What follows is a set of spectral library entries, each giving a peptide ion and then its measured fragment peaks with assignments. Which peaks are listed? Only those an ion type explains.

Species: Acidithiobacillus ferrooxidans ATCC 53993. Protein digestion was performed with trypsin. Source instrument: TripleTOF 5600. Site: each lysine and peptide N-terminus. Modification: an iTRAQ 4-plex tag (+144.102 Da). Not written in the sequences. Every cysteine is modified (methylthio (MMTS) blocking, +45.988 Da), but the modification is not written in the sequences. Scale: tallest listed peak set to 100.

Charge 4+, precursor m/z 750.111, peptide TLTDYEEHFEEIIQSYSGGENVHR
110.07 38 immonium H
136.07 38 immonium Y
175.12 16 y1
218.16 12 a1
246.16 14 b1
295.15 15 y2-NH3
312.17 17 y2
406.16 9 internal-FEE
411.25 11 y3
460.29 12 b3
525.29 22 y4
543.22 14 internal-EEHF
575.31 66 b4
711.36 16 y6
738.38 23 b5
768.37 50 y7
838.39 18 y8-NH3
855.41 100 y8
867.42 40 b6
968.47 10 a7
978.47 10 b7-H2O
996.47 90 b7
1018.47 25 y9
1105.52 44 y10
1105.53 10 a8
1133.52 49 b8
1216.55 12 y11-NH3
1233.55 15 y11
1280.59 22 b9
1409.63 54 b10
1510.68 11 a11
1538.67 100 b11
1651.75 21 b12
Assignment confidence: confident

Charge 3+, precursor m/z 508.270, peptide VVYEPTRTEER
136.08 57 immonium Y
244.18 69 b1
304.16 100 y2
343.25 60 b2
433.21 36 y3
506.31 48 b3
534.25 50 y4
871.43 46 y7-NH3
888.46 55 y7
1163.53 50 y9-NH3
1279.63 61 y10
Assignment confidence: confident

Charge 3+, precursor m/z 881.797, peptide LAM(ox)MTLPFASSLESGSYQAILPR
120.08 15 immonium F
175.12 16 y1
272.18 18 y2
316.17 17 internal-PFA
385.26 46 y3
476.27 36 b3
607.30 28 b4
690.34 48 b5-H2O
708.35 69 b5
803.43 52 b6-H2O
821.44 100 b6
860.49 33 y7
947.52 19 y8
1004.57 39 y9
1091.59 73 y10
1202.63 20 y11-H2O
1220.63 53 y11
1507.78 18 y14
Assignment confidence: confident